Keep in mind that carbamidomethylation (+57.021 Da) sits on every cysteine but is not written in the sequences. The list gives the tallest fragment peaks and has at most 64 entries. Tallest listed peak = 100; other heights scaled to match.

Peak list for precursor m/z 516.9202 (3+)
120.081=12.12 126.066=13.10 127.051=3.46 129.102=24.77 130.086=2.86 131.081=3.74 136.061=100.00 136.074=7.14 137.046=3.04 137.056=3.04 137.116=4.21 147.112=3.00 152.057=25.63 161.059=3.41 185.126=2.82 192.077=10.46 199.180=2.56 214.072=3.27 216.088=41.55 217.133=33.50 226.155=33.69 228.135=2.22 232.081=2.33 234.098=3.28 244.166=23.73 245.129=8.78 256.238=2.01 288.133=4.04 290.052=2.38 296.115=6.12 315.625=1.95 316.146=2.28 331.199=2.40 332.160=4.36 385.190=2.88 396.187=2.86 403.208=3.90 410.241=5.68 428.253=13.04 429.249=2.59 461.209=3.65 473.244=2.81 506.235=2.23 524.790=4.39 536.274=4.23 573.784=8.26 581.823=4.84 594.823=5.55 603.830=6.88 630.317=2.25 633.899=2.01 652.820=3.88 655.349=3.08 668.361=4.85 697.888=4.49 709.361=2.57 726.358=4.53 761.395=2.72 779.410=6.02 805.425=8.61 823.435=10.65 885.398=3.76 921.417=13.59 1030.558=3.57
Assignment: PFSAPKPQTS[Phospho]PSPK (prob. 85%) or PFSAPKPQT[Phospho]SPSPK (prob. 15%)
Monoisotopic mass: 1547.7385 Da | Precursor mass error: +0.2 ppm | From protein: Adenylyl cyclase-associated protein 1 (CAP1, Q01518) | Species: Homo sapiens | Precursor neutral mass: 1547.739 Da | Residues the ladder does not order: P5-K6, P7-S10
Labelled peaks for the leading candidate: 147.112 is y1 | 244.166 is y2 | 331.199 is y3 | 428.253 is y4 | 921.417 is y8 | 461.209 is y8++ | 573.784 is y10++ | 652.820 is y12++ | 726.358 is y13++ | 245.129 is b2 | 332.160 is b3 | 403.208 is b4 | 129.102 is y1-H2O | 130.086 is y1-NH3 | 226.155 is y2-H2O | 410.241 is y4-H2O | 823.435 is y8-H3PO4 | 524.790 is y10-H3PO4++ | 603.830 is y12-H3PO4++ | 385.190 is b4-H2O | 217.133 is a2 | 120.081 is F immonium | 429.249 is y4 isotope

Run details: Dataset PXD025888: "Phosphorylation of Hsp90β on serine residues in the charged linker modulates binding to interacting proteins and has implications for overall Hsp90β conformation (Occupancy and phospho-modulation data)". The sample derives from Homo sapiens. The instrument was Orbitrap Fusion.